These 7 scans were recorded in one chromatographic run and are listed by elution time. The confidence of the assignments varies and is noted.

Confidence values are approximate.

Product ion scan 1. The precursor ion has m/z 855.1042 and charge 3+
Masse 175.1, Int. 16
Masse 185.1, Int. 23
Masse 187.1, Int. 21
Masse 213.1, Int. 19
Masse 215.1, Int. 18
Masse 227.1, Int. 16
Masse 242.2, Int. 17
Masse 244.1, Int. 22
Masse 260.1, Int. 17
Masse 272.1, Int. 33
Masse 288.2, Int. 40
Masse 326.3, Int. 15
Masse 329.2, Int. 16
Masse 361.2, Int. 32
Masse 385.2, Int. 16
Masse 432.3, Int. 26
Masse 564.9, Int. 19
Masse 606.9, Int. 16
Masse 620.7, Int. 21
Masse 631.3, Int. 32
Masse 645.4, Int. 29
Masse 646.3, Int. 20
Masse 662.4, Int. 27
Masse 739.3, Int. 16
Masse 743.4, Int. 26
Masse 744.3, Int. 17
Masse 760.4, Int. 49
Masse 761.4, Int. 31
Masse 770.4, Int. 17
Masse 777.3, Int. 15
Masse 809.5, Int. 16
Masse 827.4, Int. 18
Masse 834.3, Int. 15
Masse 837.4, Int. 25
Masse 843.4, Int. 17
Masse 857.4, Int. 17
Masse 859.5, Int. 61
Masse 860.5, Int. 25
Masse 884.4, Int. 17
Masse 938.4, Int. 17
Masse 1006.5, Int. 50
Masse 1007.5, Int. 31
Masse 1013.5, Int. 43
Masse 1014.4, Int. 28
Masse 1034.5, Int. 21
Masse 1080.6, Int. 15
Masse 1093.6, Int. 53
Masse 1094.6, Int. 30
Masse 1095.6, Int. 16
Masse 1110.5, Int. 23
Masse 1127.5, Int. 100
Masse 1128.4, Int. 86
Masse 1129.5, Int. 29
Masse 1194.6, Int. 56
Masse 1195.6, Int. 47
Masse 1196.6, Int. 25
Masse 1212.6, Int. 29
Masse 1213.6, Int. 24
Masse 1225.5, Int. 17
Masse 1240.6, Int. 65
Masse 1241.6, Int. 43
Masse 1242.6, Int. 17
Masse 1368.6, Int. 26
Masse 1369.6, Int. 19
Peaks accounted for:
y2-H2O 242.2
a3 244.1
y2 260.1
b3 272.1
y3 361.2
b4 385.2
y4 432.3
b11^2+ 620.7
y6 645.4
y7-NH3 743.4
y7 760.4
y7 13C 761.4
b14-NH3^2+ or b14-H2O^2+ 770.4
b15-H2O^2+ 843.4
y8 859.5
y8 13C 860.5
b8 884.4
y9 1006.5
y9 13C 1007.5
b9 1013.5
b9 13C 1014.4
y19-H2O^2+ 1080.6
y10 1093.6
y10 13C 1094.6
b10-NH3 1110.5
b10 1127.5
b10 13C 1128.4
y11 1194.6
b11 1240.6
b11 13C 1241.6
b12 1368.6
b12 13C 1369.6
Ranked matches:
1. DGVLLRDDENLQTSFVDNVATLK at M+1 [tentative]
2. DGVLLRDDENLQ(deam)TSFVDNVATLK [speculative]
3. DGVLLRDDEN(deam)LQTSFVDNVATLK [speculative]
Protein match: Titin (TTN, Q8WZ42)
Protein positions: 7138-7160

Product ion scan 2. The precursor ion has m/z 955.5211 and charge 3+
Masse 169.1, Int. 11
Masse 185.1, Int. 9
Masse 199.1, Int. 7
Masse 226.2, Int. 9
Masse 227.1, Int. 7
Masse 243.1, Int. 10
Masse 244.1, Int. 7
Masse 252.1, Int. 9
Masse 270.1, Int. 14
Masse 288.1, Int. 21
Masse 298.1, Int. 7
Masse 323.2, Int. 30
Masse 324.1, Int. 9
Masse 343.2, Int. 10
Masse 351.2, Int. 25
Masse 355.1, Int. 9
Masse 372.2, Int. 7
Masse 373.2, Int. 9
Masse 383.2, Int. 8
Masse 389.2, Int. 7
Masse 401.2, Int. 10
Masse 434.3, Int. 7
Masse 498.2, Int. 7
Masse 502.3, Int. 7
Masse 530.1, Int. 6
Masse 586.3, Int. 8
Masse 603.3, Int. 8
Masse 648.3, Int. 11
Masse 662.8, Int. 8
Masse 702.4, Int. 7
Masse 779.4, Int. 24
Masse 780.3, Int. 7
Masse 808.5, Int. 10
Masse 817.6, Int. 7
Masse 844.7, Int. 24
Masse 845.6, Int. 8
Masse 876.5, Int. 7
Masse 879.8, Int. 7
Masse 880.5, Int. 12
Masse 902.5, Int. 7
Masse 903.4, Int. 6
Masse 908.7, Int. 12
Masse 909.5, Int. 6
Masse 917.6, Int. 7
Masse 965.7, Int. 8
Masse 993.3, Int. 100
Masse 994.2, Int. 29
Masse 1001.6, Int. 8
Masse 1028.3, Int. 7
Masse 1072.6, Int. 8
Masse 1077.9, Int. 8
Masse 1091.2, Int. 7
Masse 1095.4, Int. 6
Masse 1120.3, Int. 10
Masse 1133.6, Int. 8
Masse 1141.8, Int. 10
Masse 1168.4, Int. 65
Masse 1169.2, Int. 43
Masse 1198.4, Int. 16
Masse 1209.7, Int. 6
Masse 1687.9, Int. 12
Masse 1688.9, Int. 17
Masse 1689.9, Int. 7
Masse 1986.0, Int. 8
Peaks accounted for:
b4^2+ 199.1
y2-H2O 226.2
y3-H2O 355.1
y3 373.2
b14-H2O^2+ 702.4
y14^2+ 779.4
y25^3+ 879.8
b9 880.5
y18^2+ 993.3
y20^2+ 1077.9
b22^2+ 1141.8
b23^2+ 1198.4
b12 1209.7
Ranked matches:
1. VEAPPSEVADTLVIM(ox)TASKGVR(me)LPEPK [speculative]

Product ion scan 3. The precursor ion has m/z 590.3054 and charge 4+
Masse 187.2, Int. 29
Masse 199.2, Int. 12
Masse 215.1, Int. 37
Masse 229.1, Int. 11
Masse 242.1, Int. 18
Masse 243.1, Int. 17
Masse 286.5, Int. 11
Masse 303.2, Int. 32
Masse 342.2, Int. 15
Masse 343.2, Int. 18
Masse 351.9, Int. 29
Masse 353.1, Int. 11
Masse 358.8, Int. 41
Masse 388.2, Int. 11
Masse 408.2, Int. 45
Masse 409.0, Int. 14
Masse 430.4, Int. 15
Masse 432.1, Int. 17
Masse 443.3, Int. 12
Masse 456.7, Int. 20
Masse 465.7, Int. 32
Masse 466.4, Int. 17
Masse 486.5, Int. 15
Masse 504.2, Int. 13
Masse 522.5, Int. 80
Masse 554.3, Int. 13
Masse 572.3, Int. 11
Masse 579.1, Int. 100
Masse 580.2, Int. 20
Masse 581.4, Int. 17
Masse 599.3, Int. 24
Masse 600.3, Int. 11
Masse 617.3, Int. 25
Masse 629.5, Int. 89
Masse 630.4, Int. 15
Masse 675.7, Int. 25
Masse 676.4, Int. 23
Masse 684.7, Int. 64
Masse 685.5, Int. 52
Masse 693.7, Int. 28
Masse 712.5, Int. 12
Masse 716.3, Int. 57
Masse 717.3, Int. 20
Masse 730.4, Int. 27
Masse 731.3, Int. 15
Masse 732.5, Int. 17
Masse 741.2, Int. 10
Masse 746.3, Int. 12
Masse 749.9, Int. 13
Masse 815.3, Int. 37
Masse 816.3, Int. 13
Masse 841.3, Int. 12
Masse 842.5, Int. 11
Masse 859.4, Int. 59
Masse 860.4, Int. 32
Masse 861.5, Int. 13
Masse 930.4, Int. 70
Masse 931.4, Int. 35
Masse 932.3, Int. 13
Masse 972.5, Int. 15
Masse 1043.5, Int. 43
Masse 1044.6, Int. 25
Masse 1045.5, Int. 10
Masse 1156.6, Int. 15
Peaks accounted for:
y2 303.2
y5^2+ 358.8
y6^2+ 408.2
b7^2+ 430.4
y3 432.1
y7^2+ 465.7
b4 504.2
y8^2+ 522.5
y4 or y9^2+ 579.1
b5-H2O 599.3
b5 617.3
y10^2+ 629.5
y5 716.3
y5 13C 717.3
b6 730.4
b6 13C 731.3
y6 815.3
y6 13C 816.3
b7-H2O 841.3
b7 859.4
b7 13C 860.4
y7 930.4
y7 13C 931.4
b8 972.5
y8 1043.5
y8 13C 1044.6
y9 1156.6
Ranked matches:
1. MEKDLLELQ(deam)TLIDVHFEQR [tentative]
2. MEKDLLELQTLIDVHFEQR at M+1 [speculative]
Either deamidation, or the instrument picked a heavier isotope.
Protein match: Troponin T, slow skeletal muscle (TNNT1, P13805)
Protein positions: 71-89

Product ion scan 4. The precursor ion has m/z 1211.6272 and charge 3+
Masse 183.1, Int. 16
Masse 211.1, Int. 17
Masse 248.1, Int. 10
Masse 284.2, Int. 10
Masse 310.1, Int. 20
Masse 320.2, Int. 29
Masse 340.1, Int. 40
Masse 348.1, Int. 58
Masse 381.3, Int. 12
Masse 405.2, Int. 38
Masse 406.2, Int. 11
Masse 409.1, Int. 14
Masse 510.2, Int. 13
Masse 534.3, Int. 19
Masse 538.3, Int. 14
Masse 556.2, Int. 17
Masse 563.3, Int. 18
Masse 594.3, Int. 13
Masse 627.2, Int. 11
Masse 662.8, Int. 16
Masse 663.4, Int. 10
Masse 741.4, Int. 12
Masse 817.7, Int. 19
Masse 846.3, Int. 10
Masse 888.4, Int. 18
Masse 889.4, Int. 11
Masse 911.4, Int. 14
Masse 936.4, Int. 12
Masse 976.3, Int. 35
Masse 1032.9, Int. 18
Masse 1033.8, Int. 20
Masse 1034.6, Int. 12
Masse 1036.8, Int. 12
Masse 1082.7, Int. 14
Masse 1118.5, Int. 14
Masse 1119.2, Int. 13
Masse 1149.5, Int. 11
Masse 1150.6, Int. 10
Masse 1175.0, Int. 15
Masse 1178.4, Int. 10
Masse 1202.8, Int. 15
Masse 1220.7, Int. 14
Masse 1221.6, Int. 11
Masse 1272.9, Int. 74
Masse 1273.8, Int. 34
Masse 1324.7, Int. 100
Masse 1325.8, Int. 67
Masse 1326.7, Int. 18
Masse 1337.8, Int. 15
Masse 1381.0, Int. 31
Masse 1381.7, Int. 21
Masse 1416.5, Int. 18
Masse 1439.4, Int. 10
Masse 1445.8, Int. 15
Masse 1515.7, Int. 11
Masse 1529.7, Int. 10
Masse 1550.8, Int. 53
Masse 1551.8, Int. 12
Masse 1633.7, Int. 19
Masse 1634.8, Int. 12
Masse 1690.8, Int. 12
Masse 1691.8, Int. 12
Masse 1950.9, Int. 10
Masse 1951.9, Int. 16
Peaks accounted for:
y2 248.1
a3 320.2
b3 348.1
b4 405.2
b4 13C 406.2
b5 534.3
y5 563.3
y12^2+ 662.8
y15^2+ 817.7
y8 888.4
y8 13C 889.4
y18^2+ 976.3
y19^2+ 1032.9
y20^2+ 1082.7
y21^2+ 1118.5
y22^2+ 1175.0
y24^2+ 1272.9
y12 1324.7
y12 13C 1325.8
y26^2+ 1381.0
y15 1633.7
y15 13C 1634.8
y16 1690.8
y16 13C 1691.8
y18 1950.9
Ranked matches:
1. (fo)-YGVGEPLESEPVLAVNPYGPPDPPKNPEVTTITK [good]
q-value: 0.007
Protein match: Titin (TTN, Q8WZ42)
Protein positions: 22562-22595

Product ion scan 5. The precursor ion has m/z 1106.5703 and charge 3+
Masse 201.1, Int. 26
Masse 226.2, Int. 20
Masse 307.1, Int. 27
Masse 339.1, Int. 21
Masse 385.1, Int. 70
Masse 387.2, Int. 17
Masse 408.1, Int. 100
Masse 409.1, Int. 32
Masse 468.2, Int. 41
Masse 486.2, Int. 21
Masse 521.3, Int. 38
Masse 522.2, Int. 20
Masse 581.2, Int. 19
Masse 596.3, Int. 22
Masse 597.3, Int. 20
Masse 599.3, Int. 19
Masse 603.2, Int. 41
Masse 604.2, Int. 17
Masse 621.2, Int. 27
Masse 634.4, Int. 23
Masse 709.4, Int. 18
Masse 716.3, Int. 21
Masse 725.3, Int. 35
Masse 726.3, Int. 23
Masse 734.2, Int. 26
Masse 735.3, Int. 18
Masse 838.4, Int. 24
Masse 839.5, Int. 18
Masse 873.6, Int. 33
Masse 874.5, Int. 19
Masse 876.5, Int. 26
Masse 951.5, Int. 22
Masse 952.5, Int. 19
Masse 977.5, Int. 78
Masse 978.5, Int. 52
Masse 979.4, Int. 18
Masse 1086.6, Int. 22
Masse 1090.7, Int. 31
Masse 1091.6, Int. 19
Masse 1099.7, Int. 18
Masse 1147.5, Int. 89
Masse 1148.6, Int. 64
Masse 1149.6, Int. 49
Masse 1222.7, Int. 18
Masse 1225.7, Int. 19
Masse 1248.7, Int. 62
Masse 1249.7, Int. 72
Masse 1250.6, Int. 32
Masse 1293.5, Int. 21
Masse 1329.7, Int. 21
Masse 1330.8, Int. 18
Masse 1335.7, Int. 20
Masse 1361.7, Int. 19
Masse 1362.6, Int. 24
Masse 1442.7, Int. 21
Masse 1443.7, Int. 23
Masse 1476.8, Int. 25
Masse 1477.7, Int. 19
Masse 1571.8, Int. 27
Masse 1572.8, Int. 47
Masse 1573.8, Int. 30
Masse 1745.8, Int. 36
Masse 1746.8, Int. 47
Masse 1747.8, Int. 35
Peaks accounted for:
b2 201.1
y2 307.1
y3 408.1
y3 13C 409.1
y4 521.3
b6-H2O 603.2
b6-H2O 13C 604.2
b6 621.2
y5 634.4
b7-H2O 716.3
b7 734.2
y16^2+ 873.6
y7 876.5
y8 977.5
b10-H2O 1086.6
y9 1090.7
y9 13C 1091.6
y10 1147.5
y10 13C 1148.6
y11 1248.7
b12 1329.7
b12 13C 1330.8
y12 1361.7
b13 1442.7
b13 13C 1443.7
y13 1476.8
y13 13C 1477.7
b14 1571.8
y16 1745.8
y16 13C 1746.8
Ranked matches:
1. EAFSSVIIKEPQIEPTADLTGITNQLITC(cam)K at M+1 [tentative]
2. EAFSSVIIKEPQ(deam)IEPTADLTGITNQLITC(cam)K [speculative]

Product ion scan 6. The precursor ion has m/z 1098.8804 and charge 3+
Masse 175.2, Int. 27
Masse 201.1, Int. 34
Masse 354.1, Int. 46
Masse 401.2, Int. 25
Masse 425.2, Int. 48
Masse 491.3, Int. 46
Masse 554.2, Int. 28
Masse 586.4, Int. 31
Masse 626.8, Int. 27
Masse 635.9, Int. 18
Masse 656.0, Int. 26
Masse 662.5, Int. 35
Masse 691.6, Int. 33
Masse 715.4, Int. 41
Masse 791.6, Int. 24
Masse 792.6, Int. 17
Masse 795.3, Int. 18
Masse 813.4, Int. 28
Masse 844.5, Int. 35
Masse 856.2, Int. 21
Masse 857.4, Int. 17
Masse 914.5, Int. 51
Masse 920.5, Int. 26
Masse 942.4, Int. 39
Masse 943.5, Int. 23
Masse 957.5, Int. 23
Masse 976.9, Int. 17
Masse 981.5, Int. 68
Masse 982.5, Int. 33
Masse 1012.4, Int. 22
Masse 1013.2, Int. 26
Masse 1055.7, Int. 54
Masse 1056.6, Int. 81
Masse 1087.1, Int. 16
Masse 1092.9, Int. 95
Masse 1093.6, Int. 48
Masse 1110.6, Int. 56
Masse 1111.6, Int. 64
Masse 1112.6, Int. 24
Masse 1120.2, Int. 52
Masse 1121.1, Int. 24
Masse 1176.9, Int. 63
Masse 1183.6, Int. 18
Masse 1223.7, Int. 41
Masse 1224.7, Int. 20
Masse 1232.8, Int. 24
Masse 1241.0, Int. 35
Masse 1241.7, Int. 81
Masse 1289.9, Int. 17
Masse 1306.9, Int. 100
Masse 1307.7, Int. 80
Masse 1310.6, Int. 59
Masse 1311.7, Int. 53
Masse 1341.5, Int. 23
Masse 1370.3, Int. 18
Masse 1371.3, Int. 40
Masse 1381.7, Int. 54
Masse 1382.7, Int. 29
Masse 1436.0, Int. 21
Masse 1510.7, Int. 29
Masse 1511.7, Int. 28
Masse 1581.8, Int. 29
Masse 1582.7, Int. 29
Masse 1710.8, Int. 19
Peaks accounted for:
y1 175.2
y3^2+ 201.1
y3 401.2
y8^2+ 491.3
y5 586.4
y11^2+ 656.0
y12^2+ 691.6
y6 715.4
y14^2+ 791.6
b7-NH3 813.4
y7 844.5
y15^2+ 856.2
y16^2+ 920.5
b17^2+ 957.5
y17^2+ 976.9
y8 981.5
y8 13C 982.5
y18^2+ 1012.4
y9 1110.6
b10-NH3 1183.6
y10 1223.7
y10 13C 1224.7
y11 1310.6
y11 13C 1311.7
y12 1381.7
y12 13C 1382.7
y13 1510.7
y13 13C 1511.7
y14 1581.8
y14 13C 1582.7
y15 1710.8
Ranked matches:
1. QVEQ(deam)EKSELQAALEEAEASLEHEEGKILR [fair]

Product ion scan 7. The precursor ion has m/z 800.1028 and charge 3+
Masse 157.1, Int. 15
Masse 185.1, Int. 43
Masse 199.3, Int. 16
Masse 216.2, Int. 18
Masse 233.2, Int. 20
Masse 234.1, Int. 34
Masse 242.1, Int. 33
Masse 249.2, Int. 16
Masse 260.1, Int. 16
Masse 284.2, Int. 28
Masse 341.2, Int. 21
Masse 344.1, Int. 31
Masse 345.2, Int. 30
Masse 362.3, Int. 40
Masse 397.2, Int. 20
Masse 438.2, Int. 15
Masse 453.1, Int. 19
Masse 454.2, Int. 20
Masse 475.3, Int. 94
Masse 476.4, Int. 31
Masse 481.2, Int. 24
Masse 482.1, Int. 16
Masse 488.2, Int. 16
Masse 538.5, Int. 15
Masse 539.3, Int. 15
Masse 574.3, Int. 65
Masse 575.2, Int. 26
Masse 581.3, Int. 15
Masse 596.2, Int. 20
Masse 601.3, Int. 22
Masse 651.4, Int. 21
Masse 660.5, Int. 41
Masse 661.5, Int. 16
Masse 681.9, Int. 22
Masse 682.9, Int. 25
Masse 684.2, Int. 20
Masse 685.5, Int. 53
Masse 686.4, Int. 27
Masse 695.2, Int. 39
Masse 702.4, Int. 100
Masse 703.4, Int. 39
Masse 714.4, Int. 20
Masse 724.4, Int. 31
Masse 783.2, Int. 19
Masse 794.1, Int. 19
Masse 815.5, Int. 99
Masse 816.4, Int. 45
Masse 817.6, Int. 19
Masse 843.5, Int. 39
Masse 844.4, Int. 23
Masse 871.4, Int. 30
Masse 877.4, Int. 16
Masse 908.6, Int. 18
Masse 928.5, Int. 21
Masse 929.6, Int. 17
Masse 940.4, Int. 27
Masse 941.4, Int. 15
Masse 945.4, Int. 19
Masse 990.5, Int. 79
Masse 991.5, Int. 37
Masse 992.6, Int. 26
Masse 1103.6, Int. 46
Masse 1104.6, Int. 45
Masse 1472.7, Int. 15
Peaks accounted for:
y2-H2O 216.2
y2 234.1
y3-H2O 344.1
y3 362.3
b4 438.2
y4 475.3
y4 13C 476.4
y5 574.3
y5 13C 575.2
b5 601.3
b11-H2O^2+ 651.4
b11^2+ 660.5
y6 702.4
y6 13C 703.4
b6 714.4
p-H2O^3+ 794.1
y7 815.5
y7 13C 816.4
b7 843.5
b7 13C 844.4
y8 928.5
b8 990.5
b8 13C 991.5
b9 1103.6
Ranked matches:
1. IPVKYLEFISEC(triox)IIQVLQSK [good]
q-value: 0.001
Protein match: Myoglobin (MB, P02144)
Protein positions: 100-119

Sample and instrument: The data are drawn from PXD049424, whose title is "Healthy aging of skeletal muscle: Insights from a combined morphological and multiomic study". Sample source (organism): Homo sapiens. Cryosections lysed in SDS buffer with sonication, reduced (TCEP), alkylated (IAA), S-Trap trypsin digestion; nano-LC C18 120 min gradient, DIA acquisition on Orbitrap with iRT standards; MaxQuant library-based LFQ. Sample details: material: skeletal muscle biopsy; clinical group: healthy (no neuromuscular disorder); extract: whole tissue protein lysate, tryptic digest. Digest: trypsin. Spectra were acquired by HCD fragmentation; the instrument was Orbitrap Fusion Lumos. Fragment tolerance: 0.5 m/z.